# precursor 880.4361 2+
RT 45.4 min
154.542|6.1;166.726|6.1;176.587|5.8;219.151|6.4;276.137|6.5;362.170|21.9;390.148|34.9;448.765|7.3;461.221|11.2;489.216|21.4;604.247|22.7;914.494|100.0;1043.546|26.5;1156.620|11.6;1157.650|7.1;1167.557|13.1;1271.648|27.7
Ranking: {"C[Pyro-carbamidomethyl]VFVDLEPTVVDEVR": "weak"}
Precursor neutral mass: 1758.858 Da
What each peak is:
y8: 914.494
b3: 390.148
y11: 1271.648
y9: 1043.546
b5: 604.247
internal FVD: 362.170
b4: 489.216
y10: 1156.620
a4: 461.221

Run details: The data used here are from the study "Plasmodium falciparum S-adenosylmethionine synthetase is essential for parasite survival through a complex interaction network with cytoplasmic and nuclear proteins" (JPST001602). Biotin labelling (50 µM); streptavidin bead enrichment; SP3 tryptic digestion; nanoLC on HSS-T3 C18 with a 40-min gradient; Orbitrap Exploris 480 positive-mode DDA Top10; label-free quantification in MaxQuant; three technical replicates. Recorded for this sample: organism: Plasmodium falciparum; strain: NF54; extract: streptavidin pull-down of biotinylated proteins; method: nanoLC-MS/MS Orbitrap Exploris 480 DDA positive mode. The digest was prepared with trypsin. Tandem mass spectra were obtained by HCD.